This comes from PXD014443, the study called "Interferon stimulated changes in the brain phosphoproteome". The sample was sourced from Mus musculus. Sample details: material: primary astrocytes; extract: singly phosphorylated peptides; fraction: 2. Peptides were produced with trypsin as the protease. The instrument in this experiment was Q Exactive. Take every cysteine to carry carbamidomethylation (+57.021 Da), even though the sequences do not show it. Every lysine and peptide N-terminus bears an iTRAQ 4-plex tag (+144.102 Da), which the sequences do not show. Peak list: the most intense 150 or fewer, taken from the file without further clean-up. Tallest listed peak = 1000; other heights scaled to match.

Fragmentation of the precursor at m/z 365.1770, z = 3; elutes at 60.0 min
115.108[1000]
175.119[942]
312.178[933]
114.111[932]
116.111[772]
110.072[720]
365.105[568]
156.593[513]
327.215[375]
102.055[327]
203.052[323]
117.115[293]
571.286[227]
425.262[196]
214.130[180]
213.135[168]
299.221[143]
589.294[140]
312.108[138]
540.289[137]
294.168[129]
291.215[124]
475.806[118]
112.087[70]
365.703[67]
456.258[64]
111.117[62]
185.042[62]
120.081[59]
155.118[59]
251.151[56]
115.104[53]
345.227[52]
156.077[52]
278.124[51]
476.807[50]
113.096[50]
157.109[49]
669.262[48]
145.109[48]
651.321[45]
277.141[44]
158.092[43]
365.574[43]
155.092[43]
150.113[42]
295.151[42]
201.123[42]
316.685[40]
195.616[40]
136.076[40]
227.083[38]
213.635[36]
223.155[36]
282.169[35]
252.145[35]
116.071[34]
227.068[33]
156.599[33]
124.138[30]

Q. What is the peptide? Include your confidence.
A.
1. S[Phospho]IEDLHR (0.99)

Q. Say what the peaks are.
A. 115.108 (tag reporter), 175.119 (y1), 312.178 (y2), 114.111 (tag reporter), 116.111 (tag reporter), 110.072 (imm H), 156.593 (y2^2), 327.215 (b2-98), 102.055 (imm E), 117.115 (tag reporter), 571.286 (b4-98), 425.262 (y3), 213.135 (y3^2), 312.108 (b1), 540.289 (y4), 294.168 (y2-18), 112.087 (imm R-17), 456.258 (b3-98), 251.151 (internal-LH), 115.104 (tag reporter), 157.109 (y1-18), 669.262 (b4), 145.109 (cleaved tag), 651.321 (y5-18), 158.092 (y1-17), 295.151 (y2-17), 213.635 (y3^2 M+1), 223.155 (internal-LH-28)

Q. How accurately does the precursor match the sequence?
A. The calculated value is m/z 365.1768, and the resulting error is +0.5 ppm.

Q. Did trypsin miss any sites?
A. None.

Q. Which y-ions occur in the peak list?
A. y1, y2, y3 and y4.

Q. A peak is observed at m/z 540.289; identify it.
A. m/z 540.289 represents y4, namely the last 4 residues (DLHR), charge 1+.